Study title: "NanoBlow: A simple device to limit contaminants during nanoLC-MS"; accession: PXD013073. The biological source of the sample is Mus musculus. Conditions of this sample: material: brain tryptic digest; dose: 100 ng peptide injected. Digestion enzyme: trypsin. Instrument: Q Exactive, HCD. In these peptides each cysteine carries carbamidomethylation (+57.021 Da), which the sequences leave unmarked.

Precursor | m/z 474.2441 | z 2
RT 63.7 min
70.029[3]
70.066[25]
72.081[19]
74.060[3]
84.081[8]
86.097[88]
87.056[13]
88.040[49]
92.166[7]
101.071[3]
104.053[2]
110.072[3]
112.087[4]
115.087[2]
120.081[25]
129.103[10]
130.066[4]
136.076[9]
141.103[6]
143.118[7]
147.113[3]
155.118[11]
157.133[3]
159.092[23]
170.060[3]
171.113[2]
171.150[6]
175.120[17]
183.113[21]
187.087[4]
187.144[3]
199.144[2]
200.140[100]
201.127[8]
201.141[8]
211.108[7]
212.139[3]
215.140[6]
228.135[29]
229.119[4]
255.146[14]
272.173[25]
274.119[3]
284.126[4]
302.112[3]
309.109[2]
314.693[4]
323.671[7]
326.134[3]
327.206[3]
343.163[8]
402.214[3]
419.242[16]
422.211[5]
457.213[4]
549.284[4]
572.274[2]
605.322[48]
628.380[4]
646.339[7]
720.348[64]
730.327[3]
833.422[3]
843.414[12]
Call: NLDWFPR, confident
Mods: none | Chemical formula: C45H62N12O11 | Precursor neutral mass: 946.474 Da
Annotated peaks: P immonium 70.066; L/I immonium 86.097; a(1) 87.056; D immonium 88.040; R-17 immonium 112.087; F immonium 120.081; W immonium 159.092; y(1) 175.120; a(2) 200.140; b(2)-17 211.108; b(2) 228.135; internal-LD 229.119; y(2)-17 255.146; y(2) 272.173; internal-DW-28 274.119; internal-DW 302.112; b(3)-17 326.134; b(3) 343.163; y(3)-17 402.214; y(3) 419.242; y(4) 605.322; y(5) 720.348